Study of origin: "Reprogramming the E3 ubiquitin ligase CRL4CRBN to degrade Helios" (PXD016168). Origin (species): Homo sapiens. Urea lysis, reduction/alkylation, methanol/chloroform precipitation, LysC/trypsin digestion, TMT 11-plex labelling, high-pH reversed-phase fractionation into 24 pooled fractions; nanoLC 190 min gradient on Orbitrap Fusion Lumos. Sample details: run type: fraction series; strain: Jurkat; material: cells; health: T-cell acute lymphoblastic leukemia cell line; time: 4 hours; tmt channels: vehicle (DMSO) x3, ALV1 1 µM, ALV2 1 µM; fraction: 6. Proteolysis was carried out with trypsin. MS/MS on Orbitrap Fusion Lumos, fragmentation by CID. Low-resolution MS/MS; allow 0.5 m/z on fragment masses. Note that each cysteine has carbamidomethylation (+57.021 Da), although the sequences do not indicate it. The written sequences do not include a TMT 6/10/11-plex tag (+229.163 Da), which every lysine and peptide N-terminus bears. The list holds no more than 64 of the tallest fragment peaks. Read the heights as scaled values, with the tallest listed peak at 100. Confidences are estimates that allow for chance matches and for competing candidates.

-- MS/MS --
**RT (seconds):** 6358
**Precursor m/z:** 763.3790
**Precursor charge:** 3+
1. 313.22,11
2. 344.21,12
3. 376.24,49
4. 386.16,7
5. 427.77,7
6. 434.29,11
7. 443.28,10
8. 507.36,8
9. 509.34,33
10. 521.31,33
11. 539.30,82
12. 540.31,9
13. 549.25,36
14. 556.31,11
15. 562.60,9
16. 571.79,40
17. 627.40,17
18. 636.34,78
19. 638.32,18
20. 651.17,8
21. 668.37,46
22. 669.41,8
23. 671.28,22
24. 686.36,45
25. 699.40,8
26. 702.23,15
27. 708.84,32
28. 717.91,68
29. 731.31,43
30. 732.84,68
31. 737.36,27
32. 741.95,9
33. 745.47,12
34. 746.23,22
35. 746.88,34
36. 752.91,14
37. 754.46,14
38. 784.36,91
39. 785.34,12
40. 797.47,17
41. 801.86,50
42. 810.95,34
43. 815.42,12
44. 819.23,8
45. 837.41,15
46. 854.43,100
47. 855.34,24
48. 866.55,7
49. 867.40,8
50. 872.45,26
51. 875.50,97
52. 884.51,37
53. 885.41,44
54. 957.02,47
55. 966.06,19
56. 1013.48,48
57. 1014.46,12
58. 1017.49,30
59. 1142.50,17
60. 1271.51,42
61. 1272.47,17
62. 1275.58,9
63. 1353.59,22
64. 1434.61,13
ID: NPDDITQEEYGE(-h2o)FYK (high)
Molecular formula: C98[13C]8H152N20[15N]2O34; Calculated mass: 2287.1050 Da; Intensity explained: 76%; Cleavages seen: 13 of 14; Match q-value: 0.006; Observed mass: 2287.115 Da; Residues whose order the peaks leave open: P2-D3
Ion assignments:
| m/z | ion |
|---|---|
| 344.21 | b1 |
| 376.24 | y1 |
| 427.77 | y5++ |
| 443.28 | b6++ |
| 507.36 | b7++ |
| 509.34 | y6++ |
| 521.31 | y2-H2O |
| 539.30 | y2 |
| 540.31 | y2 iso1 |
| 556.31 | b3 |
| 571.79 | b8++ |
| 627.40 | b9-H2O++ |
| 636.34 | b9++ |
| 638.32 | y8++ |
| 668.37 | y3-H2O |
| 669.41 | y3-H2O iso1 |
| 671.28 | b4 |
| 686.36 | y3 |
| 702.23 | y9++ |
| 708.84 | b10-H2O++ |
| 717.91 | b10++ |
| 737.36 | b11-H2O++ |
| 746.23 | b11++ |
| 752.91 | y10++ |
| 784.36 | b5 |
| 785.34 | b5 iso1 |
| 797.47 | y4 |
| 801.86 | b12++ |
| 837.41 | y5-NH3 |
| 854.43 | y5 |
| 855.34 | y5 iso1 |
| 866.55 | b13-H2O++ |
| 875.50 | b13++ |
| 885.41 | b6 |
| 957.02 | b14++ |
| 1013.48 | b7 |
| 1014.46 | b7 iso1 |
| 1017.49 | y6 |
| 1142.50 | b8 |
| 1271.51 | b9 |
| 1272.47 | b9 iso1 |
| 1275.58 | y8 |
| 1434.61 | b10 |